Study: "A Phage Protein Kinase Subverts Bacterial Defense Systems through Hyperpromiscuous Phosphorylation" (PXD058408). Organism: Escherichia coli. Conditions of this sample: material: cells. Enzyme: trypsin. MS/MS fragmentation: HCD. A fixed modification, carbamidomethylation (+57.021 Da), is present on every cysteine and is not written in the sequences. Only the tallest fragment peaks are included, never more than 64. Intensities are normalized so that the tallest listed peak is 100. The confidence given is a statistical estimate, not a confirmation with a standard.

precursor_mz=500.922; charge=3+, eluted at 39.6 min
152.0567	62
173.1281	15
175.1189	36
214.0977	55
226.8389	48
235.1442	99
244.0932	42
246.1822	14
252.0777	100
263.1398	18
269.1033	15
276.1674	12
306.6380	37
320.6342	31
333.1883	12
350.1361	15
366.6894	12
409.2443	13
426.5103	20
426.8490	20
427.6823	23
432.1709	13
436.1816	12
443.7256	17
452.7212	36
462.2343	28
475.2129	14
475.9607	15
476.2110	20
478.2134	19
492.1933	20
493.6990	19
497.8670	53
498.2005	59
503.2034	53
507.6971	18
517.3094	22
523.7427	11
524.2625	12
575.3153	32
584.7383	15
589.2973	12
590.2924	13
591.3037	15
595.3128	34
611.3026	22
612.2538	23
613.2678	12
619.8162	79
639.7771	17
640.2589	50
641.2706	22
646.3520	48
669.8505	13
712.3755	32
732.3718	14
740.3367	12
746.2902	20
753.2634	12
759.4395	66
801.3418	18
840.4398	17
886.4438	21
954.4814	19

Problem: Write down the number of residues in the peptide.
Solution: Length: 14 residues.

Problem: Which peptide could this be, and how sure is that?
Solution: YVGGGLNQHIESAR (near certain, 99%)

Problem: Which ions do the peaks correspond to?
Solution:
235.1442: a2
619.8162: y12²⁺
175.1189: y1
712.3755: y6
575.3153: y5
462.2343: y4
611.3026: y12-NH3²⁺
954.4814: y8
263.1398: b2
840.4398: y7
591.3037: y11²⁺
333.1883: y3